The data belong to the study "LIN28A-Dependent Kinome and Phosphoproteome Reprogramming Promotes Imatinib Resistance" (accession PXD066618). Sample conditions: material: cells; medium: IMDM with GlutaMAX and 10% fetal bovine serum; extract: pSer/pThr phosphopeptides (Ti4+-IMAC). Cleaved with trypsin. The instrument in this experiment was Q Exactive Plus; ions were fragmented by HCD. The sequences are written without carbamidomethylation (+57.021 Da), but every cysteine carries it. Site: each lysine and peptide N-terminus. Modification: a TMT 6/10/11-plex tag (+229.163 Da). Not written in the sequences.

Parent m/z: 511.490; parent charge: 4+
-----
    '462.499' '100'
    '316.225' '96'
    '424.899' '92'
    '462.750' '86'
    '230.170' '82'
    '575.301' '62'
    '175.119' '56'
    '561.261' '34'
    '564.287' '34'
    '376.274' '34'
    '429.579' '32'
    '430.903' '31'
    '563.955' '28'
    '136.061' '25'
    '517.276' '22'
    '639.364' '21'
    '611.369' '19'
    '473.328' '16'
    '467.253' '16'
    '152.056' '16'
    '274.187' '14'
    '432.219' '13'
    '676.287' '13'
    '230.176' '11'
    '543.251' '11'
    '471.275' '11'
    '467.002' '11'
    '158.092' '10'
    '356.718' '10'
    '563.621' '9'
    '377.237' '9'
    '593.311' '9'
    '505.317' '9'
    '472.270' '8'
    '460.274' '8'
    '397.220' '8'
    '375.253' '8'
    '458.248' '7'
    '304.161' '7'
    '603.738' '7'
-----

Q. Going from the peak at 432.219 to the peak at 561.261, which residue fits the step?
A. The difference is 129.042, which corresponds to glutamate (E), residue mass 129.043.

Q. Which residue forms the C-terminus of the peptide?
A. Residue: arginine (R).

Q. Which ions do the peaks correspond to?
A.
y1 +R	175.12
y2 +E	304.16
y3 +Q	432.22
y4 +E	561.26
y5 +D	676.29
y6++ +K	517.28
y7+++ +R	397.22
b1 +F	377.24
y1-NH3	158.09
y4-H2O	543.25
b2-H3PO4	460.27
b3-H3PO4	575.30
tag ion	230.17

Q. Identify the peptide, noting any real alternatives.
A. FT[Phospho]DT[Phospho]RKDEQER
Match probability: 0.99

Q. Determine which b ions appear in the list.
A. b1.

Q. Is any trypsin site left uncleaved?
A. After R5 and K6; 2 in total.

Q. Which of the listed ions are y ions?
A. y1, y2, y3, y4, y5, y6 and y7.

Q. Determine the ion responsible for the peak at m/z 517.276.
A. The signal at m/z 517.276 corresponds to y6++, namely the last 6 residues (KDEQER), charge 2+.